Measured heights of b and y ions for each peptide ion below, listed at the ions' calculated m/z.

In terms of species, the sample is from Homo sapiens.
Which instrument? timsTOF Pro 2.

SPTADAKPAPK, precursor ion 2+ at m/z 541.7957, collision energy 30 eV
412.255 41 y4
472.204 51 b5
540.350 37 y5
543.241 75 b6
611.388 40 y6
671.336 36 b7
726.414 75 y7
797.452 59 y8
839.426 100 b9
898.499 59 y9

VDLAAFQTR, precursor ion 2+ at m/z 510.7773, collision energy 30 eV
276.167 81 y2
328.187 57 b3
470.261 98 b5
551.294 51 y4
622.331 100 y5
693.368 89 y6
745.388 55 b7
806.452 72 y7
921.479 75 y8

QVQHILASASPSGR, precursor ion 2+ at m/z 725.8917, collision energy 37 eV
356.193 68 b3
416.225 71 y4
493.252 46 b4
503.257 50 y5
574.294 48 y6
606.336 63 b5
661.326 98 y7
719.420 41 b6
732.363 50 y8
790.457 37 b7
845.448 100 y9
948.526 19 b9
958.532 37 y10
1035.558 19 b10
1095.591 24 y11
1223.649 23 y12

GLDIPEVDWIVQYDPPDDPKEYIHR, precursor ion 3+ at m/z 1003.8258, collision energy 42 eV
286.140 100 b3
312.178 49 y2
399.224 95 b4
471.761 40 y7²⁺
496.277 22 b5
588.325 25 y4
683.841 66 y11²⁺
724.388 34 b7
741.355 23 y12²⁺
822.886 44 y13²⁺
839.415 27 b8
886.916 55 y14²⁺
936.450 78 y15²⁺
942.516 3 y7
992.992 56 y16²⁺
1025.494 23 b9
1086.031 54 y17²⁺
1138.578 24 b10
1143.545 72 y18²⁺
1193.079 56 y19²⁺
1306.127 55 y21²⁺
1362.669 24 y22²⁺
1366.675 28 y11
1528.768 25 b13
1643.795 43 b14

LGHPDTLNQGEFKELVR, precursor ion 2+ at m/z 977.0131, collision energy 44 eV
516.314 57 y4
520.251 20 b5
644.409 32 y5
734.383 30 b7
791.477 9 y6
848.426 35 b8
976.485 35 b9
977.541 100 y8
1309.617 7 b12
1433.775 18 y12
1548.802 13 y13
1645.854 26 y14

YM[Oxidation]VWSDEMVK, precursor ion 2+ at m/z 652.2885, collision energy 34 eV
311.106 97 b2
410.174 71 b3
506.264 100 y4
621.291 88 y5
708.323 54 y6
798.313 59 b6
894.403 44 y7
927.355 58 b7
993.471 86 y8
1058.396 79 b8

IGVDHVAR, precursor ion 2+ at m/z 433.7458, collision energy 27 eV
246.156 48 y2
345.224 39 y3
385.208 20 b4
482.283 100 y4
522.267 34 b5
597.310 66 y5
692.373 49 b7
696.379 24 y6
753.400 70 y7

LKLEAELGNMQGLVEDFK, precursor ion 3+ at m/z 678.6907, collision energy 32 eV
242.186 36 b2
375.705 36 y6²⁺
409.208 31 y3
468.245 74 y8²⁺
484.313 19 b4
533.766 57 y9²⁺
538.251 45 y4
550.294 100 b10²⁺
555.350 26 b5
614.324 46 b11²⁺
637.319 64 y5
684.393 63 b6
750.403 47 y6
797.477 46 b7
807.425 60 y7
854.498 17 b8
870.945 64 b16²⁺
935.483 24 y8
968.541 42 b9
1066.524 26 y9
1099.582 18 b10
1237.588 28 y11
1284.662 15 b12
1479.715 17 y13

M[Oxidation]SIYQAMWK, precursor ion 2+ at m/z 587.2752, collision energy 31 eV
333.192 75 y2
348.159 34 b3
464.233 53 y3
535.270 100 y4
663.328 46 y5
710.318 22 b6
826.392 55 y6
939.476 94 y7
1026.508 59 y8

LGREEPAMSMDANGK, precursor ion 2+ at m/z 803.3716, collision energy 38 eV
389.214 100 y4
504.241 44 y5
884.429 61 b8
1217.529 42 b11
1402.609 23 b13